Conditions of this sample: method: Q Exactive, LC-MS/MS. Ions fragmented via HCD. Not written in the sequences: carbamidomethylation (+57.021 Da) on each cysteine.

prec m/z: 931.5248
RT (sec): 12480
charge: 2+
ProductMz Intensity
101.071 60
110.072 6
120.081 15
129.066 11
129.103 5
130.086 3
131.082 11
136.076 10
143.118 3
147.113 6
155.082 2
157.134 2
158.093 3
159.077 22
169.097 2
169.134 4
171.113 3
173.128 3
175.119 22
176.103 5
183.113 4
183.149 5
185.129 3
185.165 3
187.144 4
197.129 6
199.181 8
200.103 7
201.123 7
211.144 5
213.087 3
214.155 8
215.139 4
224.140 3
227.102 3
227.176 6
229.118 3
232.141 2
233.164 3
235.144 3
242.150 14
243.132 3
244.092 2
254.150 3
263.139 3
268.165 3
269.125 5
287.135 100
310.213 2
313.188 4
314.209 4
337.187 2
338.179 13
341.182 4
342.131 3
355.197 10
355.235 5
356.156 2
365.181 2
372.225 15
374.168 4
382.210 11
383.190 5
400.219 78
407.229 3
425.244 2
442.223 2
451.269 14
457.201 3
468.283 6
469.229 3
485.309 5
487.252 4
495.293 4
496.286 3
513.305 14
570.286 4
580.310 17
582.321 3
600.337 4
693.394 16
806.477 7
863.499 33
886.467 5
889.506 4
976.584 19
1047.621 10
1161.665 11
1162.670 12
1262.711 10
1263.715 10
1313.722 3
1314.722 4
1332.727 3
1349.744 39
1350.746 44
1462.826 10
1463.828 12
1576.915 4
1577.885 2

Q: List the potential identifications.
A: SAQLISTNALGLLELYR, 99%

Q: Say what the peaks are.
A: y1 175.119, y2 338.179, y3 451.269, y4 580.310, y5 693.394, y6 806.477, y7 863.499, y8 976.584, y9 1047.621, y10 1161.665, y11 1262.711, y12 1349.744, y13 1462.826, b2 159.077, b3 287.135, b4 400.219, b5 513.305, b6 600.337, b9 886.467, y1-NH3 158.093, y12-NH3 1332.727, b3-H2O 269.125, b4-H2O 382.210, b4-NH3 383.190, b5-H2O 495.293, b6-H2O 582.321, a2 131.082, a4 372.225, a5 485.309, internal LG-CO 143.118, internal AL-CO 157.134, internal LG 171.113, internal IS-CO 173.128, internal IS-H2O 183.113, internal AL 185.129, internal LI-CO 199.181, internal AQ 200.103, internal IS 201.123, internal QL-CO 214.155, internal LE-CO 215.139, internal LI 227.176, internal QL 242.150, internal LE 243.132, internal AQL 313.188, internal LIS 314.209, internal QLI 355.235, internal STNA 374.168, Q immonium 101.071, Y immonium 136.076, y10 M+1 1162.670, y11 M+1 1263.715, y12 M+1 1350.746, y13 M+1 1463.828